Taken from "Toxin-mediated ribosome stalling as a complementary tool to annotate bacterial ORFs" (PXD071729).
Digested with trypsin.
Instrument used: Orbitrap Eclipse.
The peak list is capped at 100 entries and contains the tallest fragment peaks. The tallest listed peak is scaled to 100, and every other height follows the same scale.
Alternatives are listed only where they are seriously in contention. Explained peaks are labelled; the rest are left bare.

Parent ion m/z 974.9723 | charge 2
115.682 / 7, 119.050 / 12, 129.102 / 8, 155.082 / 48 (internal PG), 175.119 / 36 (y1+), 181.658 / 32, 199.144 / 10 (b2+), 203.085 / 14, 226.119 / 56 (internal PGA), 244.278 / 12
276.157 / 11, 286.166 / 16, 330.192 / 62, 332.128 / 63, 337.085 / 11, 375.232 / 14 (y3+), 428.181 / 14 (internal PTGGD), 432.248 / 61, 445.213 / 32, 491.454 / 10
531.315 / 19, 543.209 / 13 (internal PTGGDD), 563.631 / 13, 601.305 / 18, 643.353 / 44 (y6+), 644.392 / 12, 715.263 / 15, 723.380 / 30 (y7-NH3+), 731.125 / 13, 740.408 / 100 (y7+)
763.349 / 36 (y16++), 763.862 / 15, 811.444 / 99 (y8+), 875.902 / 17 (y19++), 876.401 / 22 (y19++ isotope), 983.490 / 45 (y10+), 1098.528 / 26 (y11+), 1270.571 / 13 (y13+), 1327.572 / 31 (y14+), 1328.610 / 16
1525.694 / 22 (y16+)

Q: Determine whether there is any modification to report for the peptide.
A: Modifications to report: none.

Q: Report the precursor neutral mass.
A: Computed: 1947.930 Da. Method: (m/z − 1.00728) × 2.

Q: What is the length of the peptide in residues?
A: The peptide has 21 residues.

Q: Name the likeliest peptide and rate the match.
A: VVPGAPTGGDDGDAPPGNSLR, probability 99%

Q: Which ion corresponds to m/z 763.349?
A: m/z 763.349, ion y16++, the last 16 residues (PTGGDDGDAPPGNSLR), charge 2+.

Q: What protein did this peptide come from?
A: Possible PhiRv2 prophage protein (Rv2650c, P71947), residues 79 to 99 (not unique: other genes encoding it, 1).

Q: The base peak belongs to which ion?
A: The ion y7+ gives the peak at m/z 740.408; it corresponds to the last 7 residues (PPGNSLR), charge 1+.

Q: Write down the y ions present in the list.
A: y1, y3, y6, y7, y8, y10, y11, y13, y14, y16 and y19.